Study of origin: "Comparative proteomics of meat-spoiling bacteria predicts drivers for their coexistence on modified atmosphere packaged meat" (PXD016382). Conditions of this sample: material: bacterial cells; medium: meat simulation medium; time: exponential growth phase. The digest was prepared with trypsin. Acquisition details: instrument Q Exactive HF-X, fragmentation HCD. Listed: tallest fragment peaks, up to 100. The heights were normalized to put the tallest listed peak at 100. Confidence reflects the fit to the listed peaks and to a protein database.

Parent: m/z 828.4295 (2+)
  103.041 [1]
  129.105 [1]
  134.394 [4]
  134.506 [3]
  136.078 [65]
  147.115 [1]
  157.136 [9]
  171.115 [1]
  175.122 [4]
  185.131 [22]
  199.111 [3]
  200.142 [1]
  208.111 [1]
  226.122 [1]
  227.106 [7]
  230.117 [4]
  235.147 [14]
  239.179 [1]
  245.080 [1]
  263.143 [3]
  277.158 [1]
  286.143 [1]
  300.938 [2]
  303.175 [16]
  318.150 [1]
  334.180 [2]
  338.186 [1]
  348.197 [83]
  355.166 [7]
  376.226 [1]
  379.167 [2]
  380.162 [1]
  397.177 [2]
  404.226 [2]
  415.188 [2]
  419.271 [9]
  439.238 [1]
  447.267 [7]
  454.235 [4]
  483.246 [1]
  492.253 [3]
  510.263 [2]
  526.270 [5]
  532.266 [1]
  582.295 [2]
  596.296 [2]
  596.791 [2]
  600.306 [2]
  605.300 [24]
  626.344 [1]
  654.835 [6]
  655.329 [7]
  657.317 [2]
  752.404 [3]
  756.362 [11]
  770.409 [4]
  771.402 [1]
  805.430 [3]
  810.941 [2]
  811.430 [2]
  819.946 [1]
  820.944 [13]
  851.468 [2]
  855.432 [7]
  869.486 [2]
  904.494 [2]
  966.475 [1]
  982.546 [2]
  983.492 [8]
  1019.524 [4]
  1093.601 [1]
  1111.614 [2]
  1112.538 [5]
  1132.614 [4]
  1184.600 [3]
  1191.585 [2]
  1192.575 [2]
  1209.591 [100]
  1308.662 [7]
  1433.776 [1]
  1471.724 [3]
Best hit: ALYVPEQVTESTYR (prob. 99%)
PTMs: none; Elemental formula: C74H114N18O25; Bonds covered: 11 of 13; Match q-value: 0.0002; Neutral mass: 1654.844 Da
Peaks accounted for: y1 175.122; y2 338.186; y3 439.238; y4 526.270; y6 756.362; y7 855.432; y8 983.492; y8²⁺ 492.253; y9 1112.538; y10 1209.591; y10²⁺ 605.300; y11 1308.662; y11²⁺ 654.835; y12 1471.724; b2 185.131; b3 348.197; b4 447.267; y8-NH3 966.475; y8-H2O²⁺ 483.246; y10-H2O 1191.585; y10-NH3 1192.575; y10-H2O²⁺ 596.296; y10-NH3²⁺ 596.791; a2 157.136; a4 419.271; PE-CO internal 199.111; PE internal 227.106; YV-CO internal 235.147; YV internal 263.143; LY internal 277.158; PEQ internal 355.166; LYV internal 376.226; VPEQ internal 454.235; Y immonium 136.078